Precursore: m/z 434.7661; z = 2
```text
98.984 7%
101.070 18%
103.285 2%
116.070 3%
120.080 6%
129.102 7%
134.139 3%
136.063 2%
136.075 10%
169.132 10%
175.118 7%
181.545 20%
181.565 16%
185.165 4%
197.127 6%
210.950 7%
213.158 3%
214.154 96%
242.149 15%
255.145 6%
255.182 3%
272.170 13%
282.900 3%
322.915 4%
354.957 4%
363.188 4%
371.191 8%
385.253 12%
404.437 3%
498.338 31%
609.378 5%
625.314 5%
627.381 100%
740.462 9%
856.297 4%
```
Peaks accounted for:
- 116.070: y1 +P
- 272.170: y2 +R
- 385.253: y3 +L
- 498.338: y4 +L
- 627.381: y5 +E
- 242.149: b2 +LQ
- 371.191: b3 +E
- 255.145: y2-NH3
- 214.154: a2
- 101.070: imm. Q
Best candidate: LQELLRP, 85% or LQEILRP, 15%
Mass alone cannot separate the I and L versions.
Molecular formula: C39H69N11O11
Theoretical neutral mass: 867.5178 Da
Matched intensity: 66%
Cleavages seen: 5 of 6
Precursor neutral mass: 867.518 Da
Order not fixed by the main ion series: L1-Q2

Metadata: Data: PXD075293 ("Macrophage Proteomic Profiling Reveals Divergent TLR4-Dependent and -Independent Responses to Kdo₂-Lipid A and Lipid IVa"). The sample comes from Mus musculus. Sample details: strain: immortalized bone-marrow-derived macrophages (iBMDM); material: cells; genotype: AOAH knockout; treatment: Pam3CSK4 priming then transfected Kdo2-lipid A (double stimulation); time: 6 h priming then 24 h transfection. Protease for the digest: trypsin. Instrument = LTQ Orbitrap Elite; fragmentation = HCD.